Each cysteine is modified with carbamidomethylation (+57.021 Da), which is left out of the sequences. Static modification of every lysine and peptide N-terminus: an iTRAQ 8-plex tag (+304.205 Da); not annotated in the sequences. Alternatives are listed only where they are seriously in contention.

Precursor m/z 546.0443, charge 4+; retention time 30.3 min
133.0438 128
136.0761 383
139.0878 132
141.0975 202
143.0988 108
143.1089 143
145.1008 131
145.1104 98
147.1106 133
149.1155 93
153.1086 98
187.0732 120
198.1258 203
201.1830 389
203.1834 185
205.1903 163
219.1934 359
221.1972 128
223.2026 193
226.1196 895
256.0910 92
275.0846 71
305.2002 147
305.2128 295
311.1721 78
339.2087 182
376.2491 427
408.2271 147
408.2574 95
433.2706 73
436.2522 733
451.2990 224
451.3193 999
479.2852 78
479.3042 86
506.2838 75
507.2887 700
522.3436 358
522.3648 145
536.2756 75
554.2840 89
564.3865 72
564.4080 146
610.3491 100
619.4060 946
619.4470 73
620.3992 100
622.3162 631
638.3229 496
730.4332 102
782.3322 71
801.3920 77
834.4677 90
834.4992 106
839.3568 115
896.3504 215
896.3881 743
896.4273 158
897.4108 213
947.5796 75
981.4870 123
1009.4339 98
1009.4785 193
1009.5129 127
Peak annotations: 451.32 = y1; 619.41 = y3; 834.50 = y5; 947.58 = y6; 436.25 = b1; 507.29 = b2; 622.32 = b3; 839.36 = b5; 896.39 = b6; 1009.48 = b7; 730.43 = y4-NH3; 408.26 = a1; 133.04 = C(cam) immonium; 305.21 = intact tag
Proposed peptides:
1. MADCGGLPQISQPAK (confidence 0.99)
Chemical formula: C79[13C]14H157N25[15N]2O28S2
Monoisotopic mass: 2180.1543 Da
Precursor error: -2.8 ppm
Matched intensity: 40%
Cleavages seen: 10 of 14
Neutral mass: 2180.148 Da
Stretches of unproven order: C4-G5, P8-Q9, S11-Q12, P13-A14

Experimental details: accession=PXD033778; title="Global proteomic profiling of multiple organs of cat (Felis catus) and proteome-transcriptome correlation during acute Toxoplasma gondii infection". The origin of the sample is Felis catus. Recorded for this sample: time: 7 days post-infection. The proteins were cleaved with trypsin. Instrument | TripleTOF 5600.